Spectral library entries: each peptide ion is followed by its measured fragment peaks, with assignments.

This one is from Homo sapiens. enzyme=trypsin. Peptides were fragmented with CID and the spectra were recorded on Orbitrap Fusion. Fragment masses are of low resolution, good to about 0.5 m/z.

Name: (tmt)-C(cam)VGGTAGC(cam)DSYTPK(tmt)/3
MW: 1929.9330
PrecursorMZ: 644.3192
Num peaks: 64
237.39 4
287.94 4
360.43 5
376.44 8 y(1)
379.45 3
404.00 6
416.91 4 b(7)(2+)
461.53 3
472.40 3
473.76 90 y(2)
489.42 5 b(2)
497.02 4 b(8)(2+)
505.77 4
541.66 3
545.45 5
546.59 3
550.51 3 y(7)(2+)
554.48 6 b(9)(2+)
564.47 3
570.13 8 y(8)-H2O(2+)
573.29 3
574.45 36 y(3)
575.72 6
578.83 2 y(8)(2+)
580.05 2
589.12 8 b(10)-H2O(2+)
597.98 23 b(10)(2+)
601.71 3
603.49 4 b(4)
605.71 7
608.14 2
612.56 6
616.40 3
622.96 5
626.39 6
632.72 29
635.58 4
656.39 4
661.70 3
665.42 2
670.62 47 b(11)-H2O(2+)
679.39 13 b(11)(2+)
684.60 4
704.29 7 b(5)
706.89 4
708.01 4
712.31 7
715.89 6
719.36 6
721.09 23 b(12)-H2O(2+)
730.04 100 b(12)(2+)
737.32 6
755.46 4
775.29 13 b(6)
776.44 2 b(6) M+1
778.62 3 b(13)(2+)
806.57 4 y(5)-H2O
832.46 5 b(7)
921.27 2
992.65 6 b(8)
1107.18 5
1176.15 5
1194.20 5
1357.37 2
Posterior probability: 99%